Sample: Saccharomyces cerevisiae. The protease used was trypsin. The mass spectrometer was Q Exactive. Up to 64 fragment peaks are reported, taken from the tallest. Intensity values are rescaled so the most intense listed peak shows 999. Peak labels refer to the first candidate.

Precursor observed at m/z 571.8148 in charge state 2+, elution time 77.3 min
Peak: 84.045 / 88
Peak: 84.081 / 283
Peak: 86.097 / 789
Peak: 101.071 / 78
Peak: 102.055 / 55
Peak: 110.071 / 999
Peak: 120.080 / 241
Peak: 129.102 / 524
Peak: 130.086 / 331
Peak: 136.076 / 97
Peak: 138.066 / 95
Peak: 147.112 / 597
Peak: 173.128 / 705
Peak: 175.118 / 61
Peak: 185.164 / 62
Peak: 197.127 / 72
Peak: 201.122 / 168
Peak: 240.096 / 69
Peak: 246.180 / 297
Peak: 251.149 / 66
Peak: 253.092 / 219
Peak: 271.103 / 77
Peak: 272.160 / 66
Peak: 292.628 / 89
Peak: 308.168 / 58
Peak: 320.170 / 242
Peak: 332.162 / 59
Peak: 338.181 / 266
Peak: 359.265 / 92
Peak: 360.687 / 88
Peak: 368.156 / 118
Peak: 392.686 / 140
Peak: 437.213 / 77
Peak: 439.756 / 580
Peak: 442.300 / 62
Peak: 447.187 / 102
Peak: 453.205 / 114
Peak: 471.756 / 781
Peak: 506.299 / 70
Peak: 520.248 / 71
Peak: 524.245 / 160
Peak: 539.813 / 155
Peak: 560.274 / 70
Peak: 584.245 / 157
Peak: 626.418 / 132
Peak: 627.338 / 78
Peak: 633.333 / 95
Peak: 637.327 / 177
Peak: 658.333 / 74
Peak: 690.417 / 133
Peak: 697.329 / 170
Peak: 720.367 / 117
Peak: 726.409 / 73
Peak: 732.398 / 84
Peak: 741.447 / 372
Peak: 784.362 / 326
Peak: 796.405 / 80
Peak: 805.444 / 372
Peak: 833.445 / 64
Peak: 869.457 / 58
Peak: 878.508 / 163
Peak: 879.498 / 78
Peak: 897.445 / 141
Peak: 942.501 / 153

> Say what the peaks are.
147.112: y1 +K
246.180: y2 +V
359.265: y3 +I
506.299: y4 +M(+15.99)
690.417: y6 +AI
805.444: y7 +D
942.501: y8 +H
471.756: y8(2+)
201.122: b2 +SL
338.181: b3 +H
453.205: b4 +D
524.245: b5 +A
637.327: b6 +I
784.362: b7 +M(+15.99)
392.686: b7(2+)
897.445: b8 +I
129.102: y1-H2O
130.086: y1-NH3
442.300: y4-CH4SO
626.418: y6-CH4SO
741.447: y7-CH4SO
878.508: y8-CH4SO
439.756: y8-CH4SO(2+)
320.170: b3-H2O
720.367: b7-CH4SO
833.445: b8-CH4SO
173.128: a2
869.457: a8
539.813: parent-CH4SO(2+)
251.149: internal-LH
253.092: internal-HD
332.162: internal-AIM(+15.99)
437.213: internal-LHDA
447.187: internal-DAIM(+15.99)
84.081: imm(K-NH3)
86.097: imm(L/I)
110.071: imm(H)

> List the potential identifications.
{"SLHDAIM(+15.99)IVK": "99%"}